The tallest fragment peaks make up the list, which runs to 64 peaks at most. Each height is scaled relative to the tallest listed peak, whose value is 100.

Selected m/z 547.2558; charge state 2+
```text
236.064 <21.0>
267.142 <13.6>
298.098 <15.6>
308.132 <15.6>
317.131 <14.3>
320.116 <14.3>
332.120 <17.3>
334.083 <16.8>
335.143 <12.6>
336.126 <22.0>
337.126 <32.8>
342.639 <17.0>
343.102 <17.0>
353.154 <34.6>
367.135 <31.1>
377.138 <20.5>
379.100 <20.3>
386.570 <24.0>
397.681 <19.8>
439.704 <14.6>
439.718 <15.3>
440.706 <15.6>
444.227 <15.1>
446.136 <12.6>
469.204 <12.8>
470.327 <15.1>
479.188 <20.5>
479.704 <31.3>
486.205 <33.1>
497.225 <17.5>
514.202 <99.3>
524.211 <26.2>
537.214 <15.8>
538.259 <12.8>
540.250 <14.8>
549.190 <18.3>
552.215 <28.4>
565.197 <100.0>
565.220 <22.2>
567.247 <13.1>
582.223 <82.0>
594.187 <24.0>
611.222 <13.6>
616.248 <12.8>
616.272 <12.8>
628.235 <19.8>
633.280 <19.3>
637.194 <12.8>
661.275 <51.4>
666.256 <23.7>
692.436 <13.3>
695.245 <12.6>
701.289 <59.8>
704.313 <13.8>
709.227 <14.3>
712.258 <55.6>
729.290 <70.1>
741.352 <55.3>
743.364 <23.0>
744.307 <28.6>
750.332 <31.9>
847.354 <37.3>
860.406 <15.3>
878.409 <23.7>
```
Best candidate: TNHGGDFFAK [good]
PTMs: none | Calculated monoisotopic mass: 1092.4989 Da | Cleavages seen: 4 of 9 | Source protein: Aerolysin-like protein (LOC113096698, A0A6P6P9K2) | Position in protein: 95-104 | Residues whose order the peaks leave open: T1-N2, G4-D6, F8-K10
Fragment matches:
```text
236.064 <21.0> [?]
267.142 <13.6> [?]
298.098 <15.6> [?]
308.132 <15.6> [?]
317.131 <14.3> [?]
320.116 <14.3> [?]
332.120 <17.3> [?]
334.083 <16.8> [?]
335.143 <12.6> [b(3)-18]
336.126 <22.0> [b(3)-17]
337.126 <32.8> [?]
342.639 <17.0> [?]
343.102 <17.0> [?]
353.154 <34.6> [b(3)]
367.135 <31.1> [int(HGGD)]
377.138 <20.5> [?]
379.100 <20.3> [?]
386.570 <24.0> [?]
397.681 <19.8> [?]
439.704 <14.6> [y(8)(2+)]
439.718 <15.3> [?]
440.706 <15.6> [?]
444.227 <15.1> [?]
446.136 <12.6> [?]
469.204 <12.8> [?]
470.327 <15.1> [?]
479.188 <20.5> [?]
479.704 <31.3> [?]
486.205 <33.1> [?]
497.225 <17.5> [?]
514.202 <99.3> [?]
524.211 <26.2> [?]
537.214 <15.8> [?]
538.259 <12.8> [?]
540.250 <14.8> [?]
549.190 <18.3> [?]
552.215 <28.4> [?]
565.197 <100.0> [b(6)-17]
565.220 <22.2> [?]
567.247 <13.1> [?]
582.223 <82.0> [b(6)]
594.187 <24.0> [?]
611.222 <13.6> [?]
616.248 <12.8> [?]
616.272 <12.8> [?]
628.235 <19.8> [?]
633.280 <19.3> [?]
637.194 <12.8> [?]
661.275 <51.4> [?]
666.256 <23.7> [?]
692.436 <13.3> [?]
695.245 <12.6> [?]
701.289 <59.8> [?]
704.313 <13.8> [?]
709.227 <14.3> [?]
712.258 <55.6> [b(7)-17]
729.290 <70.1> [b(7)]
741.352 <55.3> [y(7)]
743.364 <23.0> [?]
744.307 <28.6> [?]
750.332 <31.9> [?]
847.354 <37.3> [?]
860.406 <15.3> [y(8)-18]
878.409 <23.7> [y(8)]
```

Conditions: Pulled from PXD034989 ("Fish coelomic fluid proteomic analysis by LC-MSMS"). Protein digestion was performed with trypsin. The data come from timsTOF Pro.